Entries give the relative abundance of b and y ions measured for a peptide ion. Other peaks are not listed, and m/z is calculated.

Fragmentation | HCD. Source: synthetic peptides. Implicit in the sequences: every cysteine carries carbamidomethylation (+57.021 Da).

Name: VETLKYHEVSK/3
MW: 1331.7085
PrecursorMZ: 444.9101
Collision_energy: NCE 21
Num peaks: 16
147.1128 10 y1
229.1183 220 b2
234.1448 20 y2
330.1660 10 b3
333.2133 20 y3
436.2372 20 b7^2
445.7402 70 y7^2
462.2558 30 y4
500.7585 20 b8^2
502.2822 70 y8^2
552.8060 999 y9^2
593.8088 20 b10^2
599.3148 40 y5
617.3273 460 y10^2
762.3781 40 y6
890.4730 20 y7

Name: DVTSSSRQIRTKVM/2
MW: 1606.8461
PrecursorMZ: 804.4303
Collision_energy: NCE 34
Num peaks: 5
215.1026 111 b2
565.7993 111 b10^2
680.3706 222 b12^2
729.9048 222 b13^2
746.9169 999 y13^2

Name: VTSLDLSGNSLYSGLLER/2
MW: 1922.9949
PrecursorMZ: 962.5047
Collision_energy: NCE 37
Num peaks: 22
175.1190 629 y1
201.1234 819 b2
288.1554 120 b3
304.1616 170 y2
401.2395 70 b4
417.2456 180 y3
516.2664 170 b5
530.3297 50 y4
587.3511 290 y5
629.3505 30 b6
674.3832 490 y6
837.4465 509 y7
950.5306 280 y8
1037.5626 360 y9
1151.6055 220 y10
1208.6270 709 y11
1295.6591 999 y12
1408.7430 360 y13
1507.7639 60 b15
1523.7700 290 y14
1636.8541 30 y15
1723.8861 50 y16

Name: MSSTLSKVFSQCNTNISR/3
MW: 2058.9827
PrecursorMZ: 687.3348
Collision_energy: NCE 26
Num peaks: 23
175.1190 69 y1
219.0798 413 b2
262.1510 138 y2
432.7032 69 y7^2
489.2780 103 y4
496.7325 310 y8^2
590.3256 172 y5
663.3170 69 y11^2
678.8179 241 b12^2
704.3686 276 y6
727.3644 103 y12^2
770.8805 620 y13^2
827.4225 413 y14^2
834.4390 103 b8
864.3992 310 y7
877.9464 344 y15^2
921.4623 999 y16^2
964.9784 896 y17^2
981.5074 69 b9
992.4578 379 y8
1079.4899 172 y9
1226.5582 138 y10
1325.6267 69 y11

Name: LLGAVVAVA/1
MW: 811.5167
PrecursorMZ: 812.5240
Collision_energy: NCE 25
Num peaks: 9
284.1969 10 b3
355.2340 60 b4
359.2289 30 y4
454.3024 340 b5
458.2973 30 y5
553.3708 460 b6
586.3559 20 y7
624.4079 999 b7
723.4763 909 b8